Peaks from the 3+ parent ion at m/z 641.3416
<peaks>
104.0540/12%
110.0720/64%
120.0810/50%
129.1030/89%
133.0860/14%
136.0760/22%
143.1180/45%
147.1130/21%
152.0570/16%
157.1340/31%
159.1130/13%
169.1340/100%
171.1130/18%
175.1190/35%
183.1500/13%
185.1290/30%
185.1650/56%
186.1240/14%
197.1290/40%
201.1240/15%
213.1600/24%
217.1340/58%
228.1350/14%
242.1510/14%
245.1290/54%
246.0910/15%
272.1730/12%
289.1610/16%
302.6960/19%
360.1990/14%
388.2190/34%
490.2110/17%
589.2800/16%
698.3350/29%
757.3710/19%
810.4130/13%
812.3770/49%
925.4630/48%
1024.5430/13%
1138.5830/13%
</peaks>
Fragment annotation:
175.1190 y1
289.1610 y3
360.1990 y4
698.3350 y8
812.3770 y9
925.4630 y10
1138.5830 y12
757.3710 y15++
213.1600 b2
185.1650 a2
490.2110 internal PFMN
589.2800 internal PFMNV
104.0540 imm M
110.0720 imm H
120.0810 imm F
Sequences that fit:
  VLPVPFMNVLNGGSHAGGR [very high]
Formula: C85H136N26O23S
Precursor error: +1.9 ppm
Explained intensity: 39%
Bonds covered: 9 of 18
Organism: Neurospora crassa
Measured neutral mass: 1921.003 Da
Termini: one end was not made by the enzyme

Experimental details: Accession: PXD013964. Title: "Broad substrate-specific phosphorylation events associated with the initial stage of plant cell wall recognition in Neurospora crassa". The biological source of the sample is Neurospora crassa. Proteolysis was carried out with trypsin. Measured on Q Exactive.